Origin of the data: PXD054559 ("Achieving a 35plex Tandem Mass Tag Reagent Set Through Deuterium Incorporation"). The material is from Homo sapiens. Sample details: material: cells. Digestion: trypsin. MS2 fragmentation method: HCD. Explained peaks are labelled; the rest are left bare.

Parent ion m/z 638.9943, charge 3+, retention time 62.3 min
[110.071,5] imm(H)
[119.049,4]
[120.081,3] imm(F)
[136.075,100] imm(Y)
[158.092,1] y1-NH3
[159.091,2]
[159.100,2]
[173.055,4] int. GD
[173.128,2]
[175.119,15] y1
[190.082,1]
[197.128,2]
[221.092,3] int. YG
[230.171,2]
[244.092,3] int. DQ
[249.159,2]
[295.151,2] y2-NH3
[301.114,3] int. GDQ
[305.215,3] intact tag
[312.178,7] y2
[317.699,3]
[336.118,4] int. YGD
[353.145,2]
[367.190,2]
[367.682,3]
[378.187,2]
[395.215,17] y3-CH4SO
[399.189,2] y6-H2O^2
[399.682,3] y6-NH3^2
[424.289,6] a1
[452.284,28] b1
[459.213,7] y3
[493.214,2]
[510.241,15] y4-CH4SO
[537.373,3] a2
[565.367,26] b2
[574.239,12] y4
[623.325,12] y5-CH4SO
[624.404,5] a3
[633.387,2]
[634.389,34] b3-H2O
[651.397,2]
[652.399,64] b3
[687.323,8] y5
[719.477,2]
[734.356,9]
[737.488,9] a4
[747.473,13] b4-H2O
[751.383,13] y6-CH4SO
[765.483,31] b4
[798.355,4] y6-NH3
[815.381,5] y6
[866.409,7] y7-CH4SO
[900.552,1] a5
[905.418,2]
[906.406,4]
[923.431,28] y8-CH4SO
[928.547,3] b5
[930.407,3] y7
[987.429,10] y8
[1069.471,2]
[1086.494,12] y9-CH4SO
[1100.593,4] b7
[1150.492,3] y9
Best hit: [+304.2071]-FLSLYGDQIDM[+15.9949]HR, 0.99
Modified residues: a TMTpro tag on the N-terminus and oxidation on M11; Calculated mass: 1913.9630 Da; Precursor mass error: -1.0 ppm; Matched intensity: 91%; Backbone bonds with an ion: 12 of 12; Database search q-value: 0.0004; Residues whose order the peaks leave open: none